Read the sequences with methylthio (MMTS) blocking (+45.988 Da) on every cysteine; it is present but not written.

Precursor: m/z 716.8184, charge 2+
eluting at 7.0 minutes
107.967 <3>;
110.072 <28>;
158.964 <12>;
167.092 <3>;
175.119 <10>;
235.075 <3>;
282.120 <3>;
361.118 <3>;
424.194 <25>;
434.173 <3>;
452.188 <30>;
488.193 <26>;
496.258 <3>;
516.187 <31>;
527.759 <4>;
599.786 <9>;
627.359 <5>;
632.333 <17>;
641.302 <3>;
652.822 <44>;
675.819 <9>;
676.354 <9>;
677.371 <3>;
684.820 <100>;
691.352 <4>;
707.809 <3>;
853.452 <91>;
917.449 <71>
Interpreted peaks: 684.82 prec-CH4SO²⁺; 853.45 y_8-CH4SO; 917.45 y_8; 516.19 b_5; 452.19 b_5-CH4SO; 110.07 imm H; 488.19 a_5; 175.12 y_1; 599.79 y_11²⁺; 627.36 y_6-CH4SO; 691.35 y_6; 527.76 y_9²⁺; 707.81 prec-H2O²⁺; 282.12 int. SGH; 361.12 b_4-H2O; 235.08 b_2
Top hit: SM[+15.9949]SGHPEAAQM[+15.9949]VR
How sure: high
Lower-ranked matches: none found
Theoretical neutral mass: 1431.6235 Da
Mass error: -0.9 ppm
Cleavages seen: 5 of 12
Organism: Homo sapiens
Precursor neutral mass: 1431.622 Da
Stretches of unproven order: S1-M2, S3-G4, P6-E7, A8-V12

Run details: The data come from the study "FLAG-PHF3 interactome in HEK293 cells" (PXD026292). The sample derives from Homo sapiens. Sample conditions: strain: HEK293T; material: cells (anti-FLAG immunoprecipitate); treatment: empty vector control; time: 48 h after transfection; extract: glycine eluate, trypsin digest. Proteins were cut into peptides with trypsin. Data were collected with HCD fragmentation on Q Exactive.